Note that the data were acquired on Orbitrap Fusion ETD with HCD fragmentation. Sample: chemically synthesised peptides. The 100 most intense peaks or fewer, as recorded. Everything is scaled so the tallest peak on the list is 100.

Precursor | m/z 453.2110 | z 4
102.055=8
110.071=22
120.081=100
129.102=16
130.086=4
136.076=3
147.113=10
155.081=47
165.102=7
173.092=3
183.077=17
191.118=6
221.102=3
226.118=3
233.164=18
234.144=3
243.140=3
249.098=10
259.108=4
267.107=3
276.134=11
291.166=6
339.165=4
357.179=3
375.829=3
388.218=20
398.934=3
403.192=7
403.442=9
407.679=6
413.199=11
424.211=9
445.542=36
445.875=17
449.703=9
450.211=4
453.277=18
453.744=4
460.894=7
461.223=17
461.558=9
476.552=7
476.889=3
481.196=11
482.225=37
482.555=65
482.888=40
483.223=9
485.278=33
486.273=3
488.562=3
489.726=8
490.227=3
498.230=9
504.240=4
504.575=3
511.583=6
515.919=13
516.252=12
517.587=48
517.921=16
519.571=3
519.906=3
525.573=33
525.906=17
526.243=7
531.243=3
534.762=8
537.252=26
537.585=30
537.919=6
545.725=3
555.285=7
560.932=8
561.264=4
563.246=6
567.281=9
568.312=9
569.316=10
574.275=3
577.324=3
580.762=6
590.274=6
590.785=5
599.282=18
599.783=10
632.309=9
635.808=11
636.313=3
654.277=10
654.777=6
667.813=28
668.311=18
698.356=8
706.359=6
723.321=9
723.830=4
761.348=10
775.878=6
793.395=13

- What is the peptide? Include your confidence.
  * EAFQHEVAHEM[Oxidation]PPGSK: near certain

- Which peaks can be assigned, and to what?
  120.081 immonium F, 155.081 int(PG), 445.542 y12^3, 485.278 y5, 537.585 y14^3 13C, 667.813 y12^2, 537.252 y14^3, 110.071 immonium H, 388.218 y4, 668.311 y12^2 13C, 599.282 y11^2, 183.077 b2-18, 445.875 y12^3 13C, 129.102 y1-18, 635.808 y12-64^2, 276.134 int(FQ), 413.199 int(FQH), 761.348 y7, 599.783 y11^2 13C, 147.113 y1, 654.277 b11-18^2, 249.098 int(HE-18), 567.281 y11-64^2, 568.312 y6-64, 449.703 y8^2, 632.309 y6, 403.442 y14^4 13C, 723.321 y13-17^2, 534.762 y10^2, 102.055 a1, 560.932 y15^3, 403.192 y14^4, 291.166 y3, 590.274 y11-18^2, 580.762 b10-18^2, 654.777 b11-18^2 13C, 537.919 y14^3 13C2, 590.785 y11-18^2 13C, 130.086 y1-17, 450.211 y8^2 13C, 339.165 int(PPGS), 723.830 y13-17^2 13C, 561.264 y15^3 13C, 173.092 a2, 636.313 y12-64^2 13C, 234.144 y2, 267.107 int(HE), 486.273 y5 13C, 243.140 y5^2